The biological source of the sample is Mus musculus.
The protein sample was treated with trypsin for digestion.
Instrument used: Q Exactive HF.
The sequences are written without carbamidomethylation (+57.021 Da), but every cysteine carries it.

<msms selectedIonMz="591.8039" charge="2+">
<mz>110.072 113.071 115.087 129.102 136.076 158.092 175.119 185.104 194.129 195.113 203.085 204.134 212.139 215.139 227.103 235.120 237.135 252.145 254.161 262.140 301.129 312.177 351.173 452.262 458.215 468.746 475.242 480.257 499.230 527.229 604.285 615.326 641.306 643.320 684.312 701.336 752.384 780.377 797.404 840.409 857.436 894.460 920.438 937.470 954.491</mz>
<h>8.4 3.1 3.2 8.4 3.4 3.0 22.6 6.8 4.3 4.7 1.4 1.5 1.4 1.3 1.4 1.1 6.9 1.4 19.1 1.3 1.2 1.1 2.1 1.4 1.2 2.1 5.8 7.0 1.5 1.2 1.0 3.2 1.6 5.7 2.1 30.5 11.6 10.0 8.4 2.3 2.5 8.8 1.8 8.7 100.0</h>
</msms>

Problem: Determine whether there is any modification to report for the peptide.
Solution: Negative.

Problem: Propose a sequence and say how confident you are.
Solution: LDPRPEYHR, probability 99%

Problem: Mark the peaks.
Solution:
* 175.119 = y_1
* 312.177 = y_2
* 475.242 = y_3
* 604.285 = y_4
* 701.336 = y_5
* 351.173 = y_5^2
* 857.436 = y_6
* 954.491 = y_7
* 158.092 = y_1-17
* 458.215 = y_3-17
* 684.312 = y_5-17
* 840.409 = y_6-17
* 937.470 = y_7-17
* 468.746 = y_7-18^2
* 227.103 = PE internal
* 254.161 = PR internal
* 301.129 = YH internal
* 480.257 = PRPE internal
* 527.229 = PEYH internal
* 643.320 = PRPEY internal
* 780.377 = PRPEYH internal
* 110.072 = imm(H)
* 136.076 = imm(Y)

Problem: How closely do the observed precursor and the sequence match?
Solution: The expected m/z is 591.8044, making the error -0.8 ppm.

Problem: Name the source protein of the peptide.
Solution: Gephyrin (Gphn, Q8BUV3), residues 700 to 708.